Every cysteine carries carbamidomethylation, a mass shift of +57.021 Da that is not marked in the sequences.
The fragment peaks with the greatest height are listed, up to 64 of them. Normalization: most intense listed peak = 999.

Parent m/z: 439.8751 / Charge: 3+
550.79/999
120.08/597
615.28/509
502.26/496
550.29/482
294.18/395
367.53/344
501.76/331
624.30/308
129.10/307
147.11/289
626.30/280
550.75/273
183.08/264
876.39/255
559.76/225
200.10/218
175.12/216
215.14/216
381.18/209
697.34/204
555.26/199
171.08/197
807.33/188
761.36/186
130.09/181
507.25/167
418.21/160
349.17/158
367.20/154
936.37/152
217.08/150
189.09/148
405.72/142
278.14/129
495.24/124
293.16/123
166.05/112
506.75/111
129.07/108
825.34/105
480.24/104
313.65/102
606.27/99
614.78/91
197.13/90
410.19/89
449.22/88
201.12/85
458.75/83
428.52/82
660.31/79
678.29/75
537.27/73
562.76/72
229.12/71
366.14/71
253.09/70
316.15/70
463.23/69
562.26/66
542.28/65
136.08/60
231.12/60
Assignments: 120.08 [Imm-F], 129.10 [y(1)-H2O+], 130.09 [y(1)-NH3+], 147.11 [y(1)+], 183.08 [b(2)-NH3+], 200.10 [b(2)+], 294.18 [y(2)+], 381.18 [y(6)++], 495.24 [y(8)++], 537.27 [y(4)+], 550.75 [y(9)-H2O++], 559.76 [y(9)++], 614.78 [y(10)-H2O++], 615.28 [y(10)-NH3++], 624.30 [y(5)+], 761.36 [y(6)+], 876.39 [y(7)+]
Peptide call: AQEIDHSNEFK
Certainty: confident, 99%
Formula: C56H84N16O21; Bond coverage: 8 of 10; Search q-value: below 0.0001; Protein match: Isovaleryl-CoA dehydrogenase, mitochondrial (Ivd, A0A9J7G720); Measured neutral mass: 1316.603 Da; Order not fixed by the main ion series: A1-Q2, N8-E9
Likely interfering peptide: KHEAFESDLAAHQDR, charge 4, m/z 439.21; its peaks: 175.12 [y(1)+], 418.21 [y(3)+], 555.26 [y(4)+], 626.30 [y(5)+], 697.34 [y(6)+]

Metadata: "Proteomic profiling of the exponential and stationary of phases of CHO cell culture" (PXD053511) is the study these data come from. Derived from Cricetulus griseus. A non-antibody-producing CHO-K1GS cell line was grown in shake flasks to compare the proteome of exponential and stationary growth phases. Cells were harvested at 96 h (exponential, n = 4 flasks) and at 168 h (stationary, n = 4 flasks) after seeding. Recorded for this sample: strain: CHO-K1GS (non-antibody producing); material: cell pellet; medium: CD FortiCHO with 4 mM L-glutamine; treatment: cycloheximide before harvest; dose: 100 µg/ml for 5 min; time: 96 h (exponential phase). Enzyme: trypsin. Spectra were recorded on Orbitrap Eclipse using HCD fragmentation.